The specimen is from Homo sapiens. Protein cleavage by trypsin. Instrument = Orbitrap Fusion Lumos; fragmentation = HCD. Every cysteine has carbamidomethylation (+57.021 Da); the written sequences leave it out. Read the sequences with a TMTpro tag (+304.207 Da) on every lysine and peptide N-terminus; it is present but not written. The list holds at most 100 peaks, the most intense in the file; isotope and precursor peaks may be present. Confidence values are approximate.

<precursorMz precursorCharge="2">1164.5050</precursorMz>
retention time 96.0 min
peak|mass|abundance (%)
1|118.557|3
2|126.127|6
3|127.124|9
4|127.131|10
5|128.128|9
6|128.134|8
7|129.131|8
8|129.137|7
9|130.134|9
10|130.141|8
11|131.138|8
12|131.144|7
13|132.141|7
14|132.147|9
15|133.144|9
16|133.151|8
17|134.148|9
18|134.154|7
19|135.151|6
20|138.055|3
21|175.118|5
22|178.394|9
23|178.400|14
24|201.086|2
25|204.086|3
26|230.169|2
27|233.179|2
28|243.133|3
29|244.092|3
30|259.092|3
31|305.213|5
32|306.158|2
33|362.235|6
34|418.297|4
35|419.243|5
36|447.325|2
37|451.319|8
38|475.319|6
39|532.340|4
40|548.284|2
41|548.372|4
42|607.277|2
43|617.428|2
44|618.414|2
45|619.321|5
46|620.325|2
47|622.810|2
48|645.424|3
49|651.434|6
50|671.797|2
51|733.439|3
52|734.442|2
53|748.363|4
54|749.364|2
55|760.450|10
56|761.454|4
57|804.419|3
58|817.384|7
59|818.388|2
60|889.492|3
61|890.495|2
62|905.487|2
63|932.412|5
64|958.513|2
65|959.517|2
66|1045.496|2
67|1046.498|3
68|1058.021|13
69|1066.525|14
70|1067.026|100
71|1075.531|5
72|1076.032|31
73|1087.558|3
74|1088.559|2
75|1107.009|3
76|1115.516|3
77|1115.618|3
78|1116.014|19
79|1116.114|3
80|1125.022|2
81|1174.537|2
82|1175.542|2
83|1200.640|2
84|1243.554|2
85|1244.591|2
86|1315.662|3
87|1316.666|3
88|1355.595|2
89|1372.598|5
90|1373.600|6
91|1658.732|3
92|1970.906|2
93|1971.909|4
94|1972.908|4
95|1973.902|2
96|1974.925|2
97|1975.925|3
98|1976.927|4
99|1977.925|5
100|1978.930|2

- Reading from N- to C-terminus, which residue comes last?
  Arginine (R).

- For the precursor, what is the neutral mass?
  The m/z less the proton mass (1.00728), all multiplied by 2, is 2326.995 Da.

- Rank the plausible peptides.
  GIGLDES(ph)ELDS(ph)EAELMR
Match confidence: 0.99
Other contenders: n/a

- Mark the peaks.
  126.13,reporter
127.12,reporter
127.13,reporter
128.13,reporter
128.13,reporter
129.13,reporter
129.14,reporter
130.13,reporter
130.14,reporter
131.14,reporter
131.14,reporter
132.14,reporter
132.15,reporter
133.14,reporter
133.15,reporter
134.15,reporter
134.15,reporter
135.15,reporter
175.12,y1
305.21,cleaved tag
306.16,y2
362.24,b1
419.24,y3
447.33,a2
475.32,b2
532.34,b3
548.28,y4
617.43,a4
619.32,y5
620.33,y5+i
645.42,b4
748.36,y6
749.36,y6+i
760.45,b5
761.45,b5+i
817.38,y7-H3PO4
818.39,y7-H3PO4+i
889.49,b6
890.50,b6+i
932.41,y8-H3PO4
958.51,b7-H3PO4
959.52,b7-H3PO4+i
1045.50,y9-H3PO4
1046.50,y9-H3PO4+i
1087.56,b8-H3PO4
1088.56,b8-H3PO4+i
1115.52,prec-H3PO4²⁺
1174.54,y10-H3PO4
1175.54,y10-H3PO4+i
1200.64,b9-H3PO4
1315.66,b10-H3PO4
1316.67,b10-H3PO4+i

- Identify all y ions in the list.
  y1, y2, y3, y4, y5 and y6.

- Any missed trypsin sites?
  Zero missed sites.

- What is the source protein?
  Trimethylguanosine synthase (TGS1, Q96RS0), residues 79 to 95.

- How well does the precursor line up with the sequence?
  The deviation from the calculated m/z of 1164.5056 is -0.5 ppm.